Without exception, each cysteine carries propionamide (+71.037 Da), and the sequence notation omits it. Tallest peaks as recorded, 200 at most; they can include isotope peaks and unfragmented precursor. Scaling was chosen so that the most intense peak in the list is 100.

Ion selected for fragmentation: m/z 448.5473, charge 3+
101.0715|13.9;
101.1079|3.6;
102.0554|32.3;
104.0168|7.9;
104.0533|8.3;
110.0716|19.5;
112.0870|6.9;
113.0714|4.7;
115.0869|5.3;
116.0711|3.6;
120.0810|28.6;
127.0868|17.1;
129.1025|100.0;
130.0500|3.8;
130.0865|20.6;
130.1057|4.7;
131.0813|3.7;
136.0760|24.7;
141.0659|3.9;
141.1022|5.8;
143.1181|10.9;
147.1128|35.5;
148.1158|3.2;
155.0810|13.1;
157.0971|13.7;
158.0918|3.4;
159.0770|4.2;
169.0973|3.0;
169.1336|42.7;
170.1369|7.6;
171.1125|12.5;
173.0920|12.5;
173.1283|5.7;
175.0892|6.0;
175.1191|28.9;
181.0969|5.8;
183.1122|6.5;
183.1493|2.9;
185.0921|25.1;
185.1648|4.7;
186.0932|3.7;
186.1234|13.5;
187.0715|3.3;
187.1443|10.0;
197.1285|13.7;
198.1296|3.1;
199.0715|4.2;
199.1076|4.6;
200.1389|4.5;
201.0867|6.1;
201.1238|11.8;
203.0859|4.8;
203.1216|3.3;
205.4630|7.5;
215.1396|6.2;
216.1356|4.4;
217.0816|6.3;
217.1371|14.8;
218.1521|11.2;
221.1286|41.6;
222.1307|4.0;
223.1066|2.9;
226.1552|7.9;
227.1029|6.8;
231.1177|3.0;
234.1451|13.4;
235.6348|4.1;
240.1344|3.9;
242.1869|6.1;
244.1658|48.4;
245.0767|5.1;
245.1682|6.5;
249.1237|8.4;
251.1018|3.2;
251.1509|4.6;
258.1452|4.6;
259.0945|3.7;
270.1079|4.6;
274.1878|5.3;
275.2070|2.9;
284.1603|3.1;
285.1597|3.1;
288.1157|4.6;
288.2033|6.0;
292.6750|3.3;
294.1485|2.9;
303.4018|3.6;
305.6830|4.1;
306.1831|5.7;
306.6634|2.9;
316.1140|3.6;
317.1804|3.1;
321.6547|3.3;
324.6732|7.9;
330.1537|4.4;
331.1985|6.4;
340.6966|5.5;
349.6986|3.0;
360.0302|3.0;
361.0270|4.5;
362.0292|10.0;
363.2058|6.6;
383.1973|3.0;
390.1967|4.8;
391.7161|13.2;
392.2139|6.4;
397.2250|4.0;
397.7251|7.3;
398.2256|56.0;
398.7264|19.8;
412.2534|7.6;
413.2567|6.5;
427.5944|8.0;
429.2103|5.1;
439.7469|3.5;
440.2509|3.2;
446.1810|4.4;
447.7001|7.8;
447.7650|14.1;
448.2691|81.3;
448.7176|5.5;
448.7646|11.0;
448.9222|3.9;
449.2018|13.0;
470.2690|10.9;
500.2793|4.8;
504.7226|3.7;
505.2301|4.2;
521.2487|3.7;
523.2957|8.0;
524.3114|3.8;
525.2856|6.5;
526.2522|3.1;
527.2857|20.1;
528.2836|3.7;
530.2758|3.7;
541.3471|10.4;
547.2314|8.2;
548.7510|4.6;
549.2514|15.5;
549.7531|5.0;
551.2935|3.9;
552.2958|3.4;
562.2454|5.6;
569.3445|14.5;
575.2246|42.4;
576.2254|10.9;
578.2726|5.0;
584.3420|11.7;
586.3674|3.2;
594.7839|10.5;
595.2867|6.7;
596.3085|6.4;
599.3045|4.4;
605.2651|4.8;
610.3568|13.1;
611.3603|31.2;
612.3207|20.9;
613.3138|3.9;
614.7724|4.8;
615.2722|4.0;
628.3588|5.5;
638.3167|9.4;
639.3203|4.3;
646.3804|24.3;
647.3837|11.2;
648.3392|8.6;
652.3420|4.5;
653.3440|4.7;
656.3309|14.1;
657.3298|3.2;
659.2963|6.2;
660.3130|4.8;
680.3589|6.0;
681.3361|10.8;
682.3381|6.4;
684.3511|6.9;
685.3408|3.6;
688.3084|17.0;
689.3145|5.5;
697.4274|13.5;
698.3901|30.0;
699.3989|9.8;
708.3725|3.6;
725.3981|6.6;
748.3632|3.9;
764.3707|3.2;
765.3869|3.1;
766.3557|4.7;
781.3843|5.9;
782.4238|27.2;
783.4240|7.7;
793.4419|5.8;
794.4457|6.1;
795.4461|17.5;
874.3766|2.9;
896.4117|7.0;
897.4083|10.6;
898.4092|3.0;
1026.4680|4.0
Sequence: CRDELEGPEPK (almost certain, 99%)
Modifications: only the fixed ones
Formula: C55H90N16O21S
Mass error: +1.0 ppm
Explained intensity: 22%
Source protein: Leucine zipper putative tumor suppressor 1 (LZTS1, Q9Y250)
Location: 302-312
Measured neutral mass: 1342.620 Da
Order not fixed by the main ion series: C1-D3, P8-E9
Annotated peaks: 147.11 y1, 244.17 y2, 235.63 y4(2+), 527.29 y5, 656.33 y6, 446.18 b3, 575.22 b4, 288.12 b4(2+), 688.31 b5, 874.38 b7, 129.10 y1-H2O, 130.09 y1-NH3, 226.16 y2-H2O, 638.32 y6-H2O, 547.23 a4, 660.31 a5, 101.11 imm K, 102.06 imm E, 112.09 imm R-NH3, 130.11 y1-H2O isotope, 148.12 y1 isotope, 245.17 y2 isotope, 576.23 b4 isotope, 639.32 y6-H2O isotope, 657.33 y6 isotope, 689.31 b5 isotope

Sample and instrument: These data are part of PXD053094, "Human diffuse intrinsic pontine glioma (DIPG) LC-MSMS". Organism: Homo sapiens. Proteins were proteolysed with trypsin. The measurements used Q Exactive HF as the mass spectrometer and HCD for fragmentation.